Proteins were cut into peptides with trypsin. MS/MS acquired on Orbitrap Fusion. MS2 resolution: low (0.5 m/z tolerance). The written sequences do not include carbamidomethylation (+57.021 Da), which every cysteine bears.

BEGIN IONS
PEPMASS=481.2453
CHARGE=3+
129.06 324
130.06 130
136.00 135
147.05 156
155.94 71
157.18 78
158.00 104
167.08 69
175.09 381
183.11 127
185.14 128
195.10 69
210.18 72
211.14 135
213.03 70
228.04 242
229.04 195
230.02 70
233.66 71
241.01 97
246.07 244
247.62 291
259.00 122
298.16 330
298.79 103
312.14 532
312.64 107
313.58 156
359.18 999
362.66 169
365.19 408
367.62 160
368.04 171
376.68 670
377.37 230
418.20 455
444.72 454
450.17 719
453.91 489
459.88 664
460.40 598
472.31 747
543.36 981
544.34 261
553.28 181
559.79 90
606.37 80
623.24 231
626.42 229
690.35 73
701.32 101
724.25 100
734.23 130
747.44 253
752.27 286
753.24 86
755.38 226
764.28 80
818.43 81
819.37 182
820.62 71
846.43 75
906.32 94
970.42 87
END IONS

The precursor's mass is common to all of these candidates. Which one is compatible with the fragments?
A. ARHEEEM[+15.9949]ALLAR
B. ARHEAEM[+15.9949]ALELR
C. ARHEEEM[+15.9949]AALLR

Choice A (ARHEEEM[+15.9949]ALLAR).

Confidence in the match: 0.99
Peak identities: 157.18 = y1-H2O+ | 158.00 = y1-NH3+ | 175.09 = y1+ | 183.11 = b3++ | 210.18 = b2-H2O+ | 211.14 = b2-NH3+ | 228.04 = b2+ or y2-H2O+ | 246.07 = y2+ | 247.62 = b4++ | 312.14 = b5++ | 359.18 = y3+ | 365.19 = b3+ | 367.62 = b6-H2O++ | 376.68 = b6++ | 450.17 = b7++ | 472.31 = y4+ | 543.36 = y5+ | 544.34 = y5+ M+1 | 623.24 = b5+ | 690.35 = y6+ | 734.23 = b6-H2O+ | 752.27 = b6+ | 753.24 = b6+ M+1 | 819.37 = y7+ | 970.42 = b8+